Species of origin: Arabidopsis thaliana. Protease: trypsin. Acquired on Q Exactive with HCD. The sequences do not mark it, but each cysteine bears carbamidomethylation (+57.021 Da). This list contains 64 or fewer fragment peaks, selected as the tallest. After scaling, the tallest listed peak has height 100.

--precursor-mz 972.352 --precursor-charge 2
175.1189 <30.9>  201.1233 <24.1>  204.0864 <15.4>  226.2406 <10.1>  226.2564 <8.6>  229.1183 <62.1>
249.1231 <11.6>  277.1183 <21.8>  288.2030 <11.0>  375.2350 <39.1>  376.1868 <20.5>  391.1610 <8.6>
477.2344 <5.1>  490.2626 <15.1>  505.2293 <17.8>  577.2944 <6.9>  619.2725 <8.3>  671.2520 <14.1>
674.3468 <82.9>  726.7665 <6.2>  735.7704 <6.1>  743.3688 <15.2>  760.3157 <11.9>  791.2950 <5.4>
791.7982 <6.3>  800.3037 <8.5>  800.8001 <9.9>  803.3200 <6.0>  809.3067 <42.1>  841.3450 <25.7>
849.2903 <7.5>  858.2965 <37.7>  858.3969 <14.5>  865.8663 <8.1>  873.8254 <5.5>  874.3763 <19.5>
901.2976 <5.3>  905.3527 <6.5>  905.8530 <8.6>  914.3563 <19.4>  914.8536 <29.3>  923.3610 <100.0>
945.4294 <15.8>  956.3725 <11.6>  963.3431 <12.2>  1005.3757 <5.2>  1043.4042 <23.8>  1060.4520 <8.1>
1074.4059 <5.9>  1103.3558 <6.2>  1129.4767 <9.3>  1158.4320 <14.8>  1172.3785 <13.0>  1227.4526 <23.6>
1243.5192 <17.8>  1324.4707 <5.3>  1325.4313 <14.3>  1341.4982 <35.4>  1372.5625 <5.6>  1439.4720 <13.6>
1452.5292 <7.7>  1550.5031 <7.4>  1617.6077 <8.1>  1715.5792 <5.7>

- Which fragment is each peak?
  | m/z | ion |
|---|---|
| 175.1189 | y1 +R |
| 288.2030 | y2 +L |
| 375.2350 | y3 +S |
| 490.2626 | y4 +D |
| 577.2944 | y5 +S |
| 674.3468 | y6 +P |
| 841.3450 | y7 +S(+79.97) |
| 956.3725 | y8 +D |
| 1043.4042 | y9 +S |
| 1158.4320 | y10 +D |
| 1325.4313 | y11 +S(+79.97) |
| 1439.4720 | y12 +N |
| 1715.5792 | y14 +FE |
| 858.2965 | y14²⁺ |
| 229.1183 | b2 +VE |
| 376.1868 | b3 +F |
| 505.2293 | b4 +E |
| 619.2725 | b5 +N |
| 901.2976 | b7 +S(+79.97)D |
| 1103.3558 | b9 +SD |
| 743.3688 | y7-H3PO4 |
| 858.3969 | y8-H3PO4 |
| 945.4294 | y9-H3PO4 |
| 1060.4520 | y10-H3PO4 |
| 1227.4526 | y11-H3PO4 |
| 1341.4982 | y12-H3PO4 |
| 671.2520 | y12-H3PO4²⁺ |
| 1550.5031 | y13-H2O |
| 735.7704 | y13-H3PO4²⁺ |
| 1617.6077 | y14-H3PO4 |
| 809.3067 | y14-H3PO4²⁺ |
| 849.2903 | y14-H2O²⁺ |
| 873.8254 | y15-H3PO4²⁺ |
| 803.3200 | b7-H3PO4 |
| 1005.3757 | b9-H3PO4 |
| 1172.3785 | b10-H3PO4 |
| 201.1233 | a2 |
| 477.2344 | a4 |
| 923.3610 | precursor-H3PO4²⁺ |
| 963.3431 | precursor-H2O²⁺ |
| 249.1231 | int(EF-CO) |
| 277.1183 | int(EF) |
| 391.1610 | int(FEN) |

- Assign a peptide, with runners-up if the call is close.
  {"VEFENS(+79.97)DSDS(+79.97)PSDSLR": "high, 99%"}

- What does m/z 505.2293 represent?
  The peak at m/z 505.2293 is the ion b4, which here means the first 4 residues (VEFE), charge 1+.

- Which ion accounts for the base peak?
  Ion: precursor-H3PO4²⁺. m/z: 923.3610. Corresponds to the whole peptide after loss of phosphoric acid.

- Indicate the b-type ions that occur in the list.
  b2, b3, b4, b5, b7 and b9.